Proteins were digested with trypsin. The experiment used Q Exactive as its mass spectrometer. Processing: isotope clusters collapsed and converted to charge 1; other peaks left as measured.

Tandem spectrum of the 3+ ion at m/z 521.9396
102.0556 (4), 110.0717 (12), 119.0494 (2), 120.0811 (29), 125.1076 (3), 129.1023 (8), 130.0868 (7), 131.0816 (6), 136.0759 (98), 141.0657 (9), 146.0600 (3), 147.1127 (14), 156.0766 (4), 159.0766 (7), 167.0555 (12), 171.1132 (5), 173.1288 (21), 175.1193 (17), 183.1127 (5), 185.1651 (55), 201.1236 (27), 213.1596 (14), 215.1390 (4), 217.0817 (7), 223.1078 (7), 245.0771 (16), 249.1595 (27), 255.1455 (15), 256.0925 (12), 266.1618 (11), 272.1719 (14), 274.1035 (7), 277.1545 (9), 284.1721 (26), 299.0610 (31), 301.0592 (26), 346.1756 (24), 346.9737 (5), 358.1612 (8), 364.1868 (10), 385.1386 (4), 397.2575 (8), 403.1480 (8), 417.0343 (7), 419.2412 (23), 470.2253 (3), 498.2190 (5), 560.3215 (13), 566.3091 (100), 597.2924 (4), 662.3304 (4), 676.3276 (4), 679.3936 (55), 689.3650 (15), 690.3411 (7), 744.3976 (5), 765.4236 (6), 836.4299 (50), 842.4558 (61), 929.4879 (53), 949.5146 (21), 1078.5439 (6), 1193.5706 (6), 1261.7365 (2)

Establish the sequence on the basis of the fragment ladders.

The precursor, m/z 521.9396 with charge state 3+, has neutral mass 1562.797 Da.

y series read C-terminus first; origin at water plus a proton (19.018):
y1 147.1127: +128.0949 = K
y2 284.1721: +137.0594 = H
y3 397.2575: +113.0854 = L/I
y4 560.3215: +163.0640 = Y
y5 689.3650: +129.0435 = E
y6 836.4299: +147.0649 = F
y7 949.5146: +113.0847 = L/I
y8 1078.5439: +129.0293 = E
y9 1193.5706: +115.0267 = D
Step from the last y ion to MH+: 370.23 = a gap of unknown composition

Together the steps give {370.23}DELFEYLHK, with each open stretch written as its mass. Mass does not tell L from I, so L stands for either.

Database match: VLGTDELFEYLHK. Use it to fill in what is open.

- VLGT: calculated 370.222, observed 370.23
Calculated mass 1562.798 Da; observed 1562.797 Da.

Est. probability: 99%
Ions assigned:
147.1127: y1
284.1721: y2
397.2575: y3
560.3215: y4
689.3650: y5
836.4299: y6
949.5146: y7
1078.5439: y8
1193.5706: y9
597.2924: y9^2
676.3276: y11^2
213.1596: b2
129.1023: y1-H2O
130.0868: y1-NH3
266.1618: y2-H2O
185.1651: a2
256.0925: internal GTD-H2O
274.1035: internal GTD
358.1612: internal DEL
403.1480: internal GTDE
102.0556: imm E
110.0717: imm H
120.0811: imm F
136.0759: imm Y